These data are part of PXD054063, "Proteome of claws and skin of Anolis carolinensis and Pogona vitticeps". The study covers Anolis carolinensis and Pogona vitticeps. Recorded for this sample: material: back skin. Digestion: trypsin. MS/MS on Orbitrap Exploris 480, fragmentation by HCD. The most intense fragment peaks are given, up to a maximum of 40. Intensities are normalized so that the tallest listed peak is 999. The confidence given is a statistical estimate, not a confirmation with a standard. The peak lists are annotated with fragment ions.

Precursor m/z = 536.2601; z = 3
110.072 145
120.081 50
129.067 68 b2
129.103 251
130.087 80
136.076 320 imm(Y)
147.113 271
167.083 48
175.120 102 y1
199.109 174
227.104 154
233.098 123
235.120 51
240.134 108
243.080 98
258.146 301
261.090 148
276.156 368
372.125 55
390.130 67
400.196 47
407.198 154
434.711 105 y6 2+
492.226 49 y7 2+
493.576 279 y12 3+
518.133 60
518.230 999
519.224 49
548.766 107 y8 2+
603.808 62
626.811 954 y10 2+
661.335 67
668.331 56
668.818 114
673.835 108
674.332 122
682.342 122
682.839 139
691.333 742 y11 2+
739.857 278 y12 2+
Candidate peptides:
- GAPEGVIDRC(+57.02)N(+0.98)YVR (90%)
Modifications: carbamidomethylation on C10 and deamidation on N11 | Calculated mass: 1605.7569 Da | Matched intensity: 40% | Cleavages seen: 7 of 13 | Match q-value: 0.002 | Organism: Anolis carolinensis | Observed mass: 1605.758 Da | Order not shown by the fragments: G1-A2, G5-V6, R9-V13